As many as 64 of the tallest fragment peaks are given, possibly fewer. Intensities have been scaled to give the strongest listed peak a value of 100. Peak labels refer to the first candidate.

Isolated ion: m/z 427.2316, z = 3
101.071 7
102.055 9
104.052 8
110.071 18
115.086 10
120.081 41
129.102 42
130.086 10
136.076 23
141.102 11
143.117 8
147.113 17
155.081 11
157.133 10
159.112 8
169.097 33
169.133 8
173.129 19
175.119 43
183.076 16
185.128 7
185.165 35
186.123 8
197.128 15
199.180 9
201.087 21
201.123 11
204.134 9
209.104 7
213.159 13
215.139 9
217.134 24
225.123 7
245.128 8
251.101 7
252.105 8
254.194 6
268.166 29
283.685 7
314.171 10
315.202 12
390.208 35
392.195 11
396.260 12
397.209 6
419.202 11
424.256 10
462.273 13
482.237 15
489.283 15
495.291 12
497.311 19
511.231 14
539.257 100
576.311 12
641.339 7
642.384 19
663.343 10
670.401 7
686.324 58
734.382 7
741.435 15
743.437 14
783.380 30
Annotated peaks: y1+ +R (175.119), y4+ +GSY (482.237), y5+ +G (539.257), y6+ +F (686.324), y7+ +P (783.380), y7++ (392.195), b5+ (497.311), b7+ +PF (741.435), int. PAV (268.166), int. KPAV (396.260), imm F (120.081), imm Y (136.076)
Top hit: TKPAVPFGGSYR
Conf.: 90%
Runners-up: nothing close
Modified residues: none | Elemental formula: C59H90N16O16 | Theoretical neutral mass: 1278.6721 Da | Precursor error: +0.7 ppm | Bond coverage: 5 of 11 | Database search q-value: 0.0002 | Source protein: Glucose-1-phosphate adenylyltransferase 1 (glgC1, Q9KRB5) | Measured neutral mass: 1278.673 Da | Order not fixed by the main ion series: T1-V5, G9-Y11

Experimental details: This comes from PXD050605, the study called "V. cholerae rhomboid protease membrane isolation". Organism: Vibrio cholerae O1 biovar El Tor str. N16961. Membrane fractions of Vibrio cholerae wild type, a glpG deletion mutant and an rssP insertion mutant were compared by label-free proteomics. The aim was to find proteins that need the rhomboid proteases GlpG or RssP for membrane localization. Cells lysed by French Press, membranes pelleted by ultracentrifugation, SDS-PAGE gel cut into 10 bands, in-gel trypsin digestion, nanoLC-MS/MS on Orbitrap Fusion Lumos, data-dependent acquisition. Sample conditions: strain: N16961; material: membrane fraction; fraction: gel band 10. Protein cleavage by trypsin. Data acquired on Orbitrap Fusion Lumos.